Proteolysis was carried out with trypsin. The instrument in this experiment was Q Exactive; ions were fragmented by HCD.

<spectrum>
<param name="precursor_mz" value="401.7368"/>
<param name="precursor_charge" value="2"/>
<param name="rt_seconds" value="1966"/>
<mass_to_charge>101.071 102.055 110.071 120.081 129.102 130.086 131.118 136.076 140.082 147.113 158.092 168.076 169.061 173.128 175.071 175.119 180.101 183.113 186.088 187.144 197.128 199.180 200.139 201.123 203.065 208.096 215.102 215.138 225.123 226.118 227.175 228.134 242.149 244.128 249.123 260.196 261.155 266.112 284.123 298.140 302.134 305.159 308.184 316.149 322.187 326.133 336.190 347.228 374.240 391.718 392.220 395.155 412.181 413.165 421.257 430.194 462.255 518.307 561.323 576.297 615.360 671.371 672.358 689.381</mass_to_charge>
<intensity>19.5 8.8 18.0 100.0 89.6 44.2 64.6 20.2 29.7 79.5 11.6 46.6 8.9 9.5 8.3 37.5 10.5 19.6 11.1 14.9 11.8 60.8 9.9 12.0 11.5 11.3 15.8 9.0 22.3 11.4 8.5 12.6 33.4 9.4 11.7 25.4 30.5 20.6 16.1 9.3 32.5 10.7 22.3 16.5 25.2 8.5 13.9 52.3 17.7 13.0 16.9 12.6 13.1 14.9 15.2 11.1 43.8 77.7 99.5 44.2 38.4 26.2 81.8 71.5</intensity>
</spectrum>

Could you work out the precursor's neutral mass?
Taking the proton mass 1.00728 off the m/z and then multiplying by 2 gives 801.459 Da.

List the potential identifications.
1) LLSDLNK (95%)

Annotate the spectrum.
| m/z | ion |
|---|---|
| 129.10 | y1-H2O |
| 130.09 | y1-NH3 |
| 147.11 | y1 |
| 199.18 | a2 |
| 227.18 | b2 |
| 244.13 | y2-NH3 |
| 261.16 | y2 |
| 298.14 | LSD-H2O internal |
| 316.15 | LSD internal |
| 336.19 | y6-H2O^2+ |
| 374.24 | y3 |
| 430.19 | SDLN internal |
| 576.30 | y5 |
| 671.37 | y6-H2O |
| 672.36 | y6-NH3 |
| 689.38 | y6 |

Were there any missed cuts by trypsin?
There are none.

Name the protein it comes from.
Elongator complex protein 2 (Elp2, Q7K4B3), residues 750 to 756.

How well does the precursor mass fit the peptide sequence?
Calculated m/z: 401.7371; error: -0.7 ppm.

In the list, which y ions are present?
y1, y2, y3, y5 and y6.